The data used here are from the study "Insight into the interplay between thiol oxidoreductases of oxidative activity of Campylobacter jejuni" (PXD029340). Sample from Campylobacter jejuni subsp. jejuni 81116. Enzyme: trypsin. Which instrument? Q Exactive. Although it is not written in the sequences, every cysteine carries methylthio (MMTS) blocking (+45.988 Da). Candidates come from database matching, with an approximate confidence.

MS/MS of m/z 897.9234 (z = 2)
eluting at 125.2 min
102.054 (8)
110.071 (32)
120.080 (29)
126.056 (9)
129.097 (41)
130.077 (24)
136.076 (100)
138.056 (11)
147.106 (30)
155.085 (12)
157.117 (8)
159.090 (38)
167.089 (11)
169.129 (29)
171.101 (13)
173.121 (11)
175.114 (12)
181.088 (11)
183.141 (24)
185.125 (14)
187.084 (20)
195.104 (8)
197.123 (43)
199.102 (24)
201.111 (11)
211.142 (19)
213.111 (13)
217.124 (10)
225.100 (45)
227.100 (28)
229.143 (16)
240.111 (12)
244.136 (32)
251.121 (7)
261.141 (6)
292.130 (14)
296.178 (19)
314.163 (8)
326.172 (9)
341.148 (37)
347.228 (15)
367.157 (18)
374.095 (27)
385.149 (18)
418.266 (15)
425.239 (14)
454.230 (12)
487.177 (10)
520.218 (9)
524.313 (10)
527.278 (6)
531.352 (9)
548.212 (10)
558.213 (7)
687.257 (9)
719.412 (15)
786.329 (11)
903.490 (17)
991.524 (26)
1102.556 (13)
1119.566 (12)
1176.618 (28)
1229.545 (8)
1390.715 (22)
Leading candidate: [Gln->pyro-Glu]-QSWYQQSGQGMLASIK
P(correct): 0.99
PTMs: cyclisation to pyroglutamate on the N-terminus
Formula: C79H119N21O25S
Share of listed intensity explained: 24%
Bond coverage: 8 of 15
Source protein: Tungstate-binding protein TupA (tupA, Q0P885)
Protein's organism: Campylobacter jejuni
Fragment matches:
m/z 136.076: imm(Y)
m/z 159.090: imm(W)
m/z 347.228: y3
m/z 385.149: b3
m/z 418.266: y4
m/z 520.218: a4
m/z 531.352: y5
m/z 548.212: b4
m/z 719.412: y7
m/z 786.329: b6-H2O
m/z 991.524: y10
m/z 1102.556: y11-NH3
m/z 1119.566: y11